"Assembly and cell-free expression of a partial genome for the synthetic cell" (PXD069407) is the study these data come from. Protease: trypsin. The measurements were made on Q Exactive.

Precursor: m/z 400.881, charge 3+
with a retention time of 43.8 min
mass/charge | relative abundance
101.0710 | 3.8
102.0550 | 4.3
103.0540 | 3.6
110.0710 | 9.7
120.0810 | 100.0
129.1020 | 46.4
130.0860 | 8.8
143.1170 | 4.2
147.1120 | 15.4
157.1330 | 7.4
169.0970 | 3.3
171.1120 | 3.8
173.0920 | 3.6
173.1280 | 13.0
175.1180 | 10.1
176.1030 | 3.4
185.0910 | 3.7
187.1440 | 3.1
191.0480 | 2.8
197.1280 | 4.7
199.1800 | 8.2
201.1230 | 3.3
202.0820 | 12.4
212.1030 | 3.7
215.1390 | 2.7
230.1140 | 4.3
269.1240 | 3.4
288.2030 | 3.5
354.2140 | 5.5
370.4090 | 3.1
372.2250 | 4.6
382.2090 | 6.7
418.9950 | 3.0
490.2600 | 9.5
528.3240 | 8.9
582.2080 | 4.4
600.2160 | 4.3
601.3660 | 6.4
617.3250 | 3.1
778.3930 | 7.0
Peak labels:
y1 +K	147.11
y7	778.39
y1-H2O	129.10
y1-NH3	130.09
immonium E	102.06
immonium F	120.08
Best match: FFKSNSETIK (low)
Measured neutral mass: 1199.621 Da